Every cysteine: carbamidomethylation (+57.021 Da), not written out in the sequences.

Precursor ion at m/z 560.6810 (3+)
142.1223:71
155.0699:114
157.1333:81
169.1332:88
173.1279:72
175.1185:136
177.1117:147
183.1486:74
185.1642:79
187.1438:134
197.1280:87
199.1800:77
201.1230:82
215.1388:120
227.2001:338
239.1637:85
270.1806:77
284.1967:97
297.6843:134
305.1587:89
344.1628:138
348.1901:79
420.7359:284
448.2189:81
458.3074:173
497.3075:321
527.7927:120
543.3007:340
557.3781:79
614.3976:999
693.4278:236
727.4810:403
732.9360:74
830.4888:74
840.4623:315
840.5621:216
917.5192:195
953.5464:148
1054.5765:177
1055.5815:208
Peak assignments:
ion	m/z
internal PV-CO	169.1332
y1	175.1185
internal PV	197.1280
internal LGV	270.1806
internal ILG	284.1967
b6^2	297.6843
internal PVM[Oxidation]	344.1628
b8^2	420.7359
y4	458.3074
b5	497.3075
y5	557.3781
y6	614.3976
b7	693.4278
y7	727.4810
b8	840.4623
y8	840.5621
b9	953.5464
ID: SAKPIPVM[Oxidation]ILGVLIGR
How sure: firm, 99%
Monoisotopic mass: 1679.0168 Da
Precursor error: +2.6 ppm
Intensity explained: 57%
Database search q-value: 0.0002
Organism: Drosophila melanogaster

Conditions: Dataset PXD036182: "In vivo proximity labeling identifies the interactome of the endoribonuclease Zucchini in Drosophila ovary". The sample was obtained from Drosophila melanogaster. Recorded for this sample: material: ovary; genotype: transgenic Zucchini-TurboID; treatment: bait: Zucchini-TurboID; extract: streptavidin-enriched biotinylated peptides. Cleaved with trypsin. The fragmentation method was HCD, and the measurements were made on Orbitrap Eclipse.